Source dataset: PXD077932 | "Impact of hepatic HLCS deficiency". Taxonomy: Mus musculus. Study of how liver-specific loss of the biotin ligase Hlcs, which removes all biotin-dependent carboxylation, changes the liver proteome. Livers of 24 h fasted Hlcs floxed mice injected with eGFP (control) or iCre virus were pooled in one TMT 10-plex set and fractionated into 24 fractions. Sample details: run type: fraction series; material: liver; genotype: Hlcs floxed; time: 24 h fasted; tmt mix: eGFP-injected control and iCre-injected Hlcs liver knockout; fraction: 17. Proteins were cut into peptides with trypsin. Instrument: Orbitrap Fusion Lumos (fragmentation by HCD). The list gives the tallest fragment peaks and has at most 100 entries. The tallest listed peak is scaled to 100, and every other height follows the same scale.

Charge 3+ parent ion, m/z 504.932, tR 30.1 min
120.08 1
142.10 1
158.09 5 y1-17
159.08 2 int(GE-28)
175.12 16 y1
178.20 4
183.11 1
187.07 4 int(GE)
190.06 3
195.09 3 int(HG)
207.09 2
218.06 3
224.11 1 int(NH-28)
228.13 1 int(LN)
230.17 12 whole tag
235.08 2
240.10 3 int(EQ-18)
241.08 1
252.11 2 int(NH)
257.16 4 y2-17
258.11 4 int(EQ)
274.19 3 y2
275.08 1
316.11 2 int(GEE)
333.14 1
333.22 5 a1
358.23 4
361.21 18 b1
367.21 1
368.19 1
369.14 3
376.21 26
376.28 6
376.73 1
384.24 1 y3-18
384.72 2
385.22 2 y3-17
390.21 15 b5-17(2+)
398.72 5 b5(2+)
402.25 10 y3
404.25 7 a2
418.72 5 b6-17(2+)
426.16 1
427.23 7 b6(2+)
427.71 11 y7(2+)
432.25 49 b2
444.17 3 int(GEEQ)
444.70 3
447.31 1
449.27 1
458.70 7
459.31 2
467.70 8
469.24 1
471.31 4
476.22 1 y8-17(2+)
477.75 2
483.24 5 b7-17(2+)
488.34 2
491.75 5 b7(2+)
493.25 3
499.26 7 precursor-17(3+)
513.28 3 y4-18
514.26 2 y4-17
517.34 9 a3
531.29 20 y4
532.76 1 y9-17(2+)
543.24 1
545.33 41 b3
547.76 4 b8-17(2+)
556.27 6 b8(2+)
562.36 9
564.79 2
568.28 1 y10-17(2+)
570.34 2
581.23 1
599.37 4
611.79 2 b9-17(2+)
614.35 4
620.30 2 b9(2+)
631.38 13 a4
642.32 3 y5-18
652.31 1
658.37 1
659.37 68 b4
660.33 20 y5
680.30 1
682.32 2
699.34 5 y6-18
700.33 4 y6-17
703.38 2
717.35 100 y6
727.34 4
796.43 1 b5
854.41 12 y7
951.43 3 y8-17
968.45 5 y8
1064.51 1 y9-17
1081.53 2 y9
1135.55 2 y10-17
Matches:
1. (tmt)-MALNHGEEQVR (very high, 99%)
Modifications: a TMT 6/10/11-plex tag on the N-terminus; Theoretical neutral mass: 1511.7718 Da; Bond coverage: 10 of 10; Taxon: Mus musculus; Measured neutral mass: 1511.774 Da; Stretches of unproven order: none